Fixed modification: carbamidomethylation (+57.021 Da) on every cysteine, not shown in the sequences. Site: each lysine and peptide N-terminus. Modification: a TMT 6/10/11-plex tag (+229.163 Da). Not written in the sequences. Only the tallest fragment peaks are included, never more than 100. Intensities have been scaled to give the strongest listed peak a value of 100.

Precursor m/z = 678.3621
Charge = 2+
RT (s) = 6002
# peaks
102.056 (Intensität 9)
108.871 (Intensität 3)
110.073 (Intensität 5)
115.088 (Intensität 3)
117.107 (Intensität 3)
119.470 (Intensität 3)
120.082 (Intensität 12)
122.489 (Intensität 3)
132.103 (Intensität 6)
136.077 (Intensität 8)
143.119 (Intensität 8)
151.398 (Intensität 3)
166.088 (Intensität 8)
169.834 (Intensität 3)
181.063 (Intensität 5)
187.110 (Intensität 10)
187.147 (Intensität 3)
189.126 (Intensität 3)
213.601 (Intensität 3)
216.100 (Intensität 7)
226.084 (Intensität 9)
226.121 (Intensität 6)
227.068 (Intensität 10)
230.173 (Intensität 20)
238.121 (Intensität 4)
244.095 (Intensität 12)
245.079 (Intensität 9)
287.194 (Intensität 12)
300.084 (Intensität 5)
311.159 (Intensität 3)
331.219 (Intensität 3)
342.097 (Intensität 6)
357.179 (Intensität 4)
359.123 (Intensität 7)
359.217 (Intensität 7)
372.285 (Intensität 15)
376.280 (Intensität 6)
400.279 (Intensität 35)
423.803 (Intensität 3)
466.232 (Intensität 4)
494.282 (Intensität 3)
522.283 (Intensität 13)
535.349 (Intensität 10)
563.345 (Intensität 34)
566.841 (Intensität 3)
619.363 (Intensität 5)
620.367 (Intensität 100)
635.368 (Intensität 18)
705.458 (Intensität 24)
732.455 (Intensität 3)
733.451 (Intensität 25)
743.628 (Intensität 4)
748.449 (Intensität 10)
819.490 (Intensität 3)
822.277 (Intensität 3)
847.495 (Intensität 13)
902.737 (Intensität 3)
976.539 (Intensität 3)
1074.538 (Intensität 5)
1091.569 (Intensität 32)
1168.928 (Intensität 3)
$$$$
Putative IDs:
1. GLYGINEDVF | 0.99
Molecular formula: C60[13C]4H95N12[15N]O19 | Theoretical neutral mass: 1354.6972 Da | From protein: L-lactate dehydrogenase A chain (Ldha, P06151) | Position in protein: 279-288 | Neutral mass: 1354.710 Da
Fragment matches:
| m/z | ion |
|---|---|
| 102.056 | immonium E |
| 120.082 | immonium F |
| 136.077 | immonium Y |
| 166.088 | y1 |
| 216.100 | int. NE-CO |
| 226.084 | int. NE-H2O |
| 227.068 | int. ED-H2O |
| 230.173 | whole tag |
| 244.095 | int. NE |
| 245.079 | int. ED |
| 287.194 | b1 |
| 357.179 | int. INE |
| 359.123 | int. NED |
| 372.285 | a2 |
| 400.279 | b2 |
| 535.349 | a3 |
| 563.345 | b3 |
| 620.367 | b4 |
| 705.458 | a5 |
| 733.451 | b5 |
| 847.495 | b6 |
| 976.539 | b7 |
| 1074.538 | b8-NH3 |
| 1091.569 | b8 |

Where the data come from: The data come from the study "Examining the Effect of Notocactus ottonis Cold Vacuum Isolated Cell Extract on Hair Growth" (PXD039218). Topical application of a cactus (Notocactus ottonis) cell extract, minoxidil (positive control) or vehicle was tested for hair growth in mice. Back skin was sampled at 1, 2 and 3 weeks for TMT-based proteomics. Recorded for this sample: organism: Mus musculus; material: skin; treatment: vehicle (propylene glycol, ethanol, water); time: 1 week; fraction: 4. Digestion of the proteins employed trypsin. Acquisition details: instrument Q Exactive, fragmentation HCD.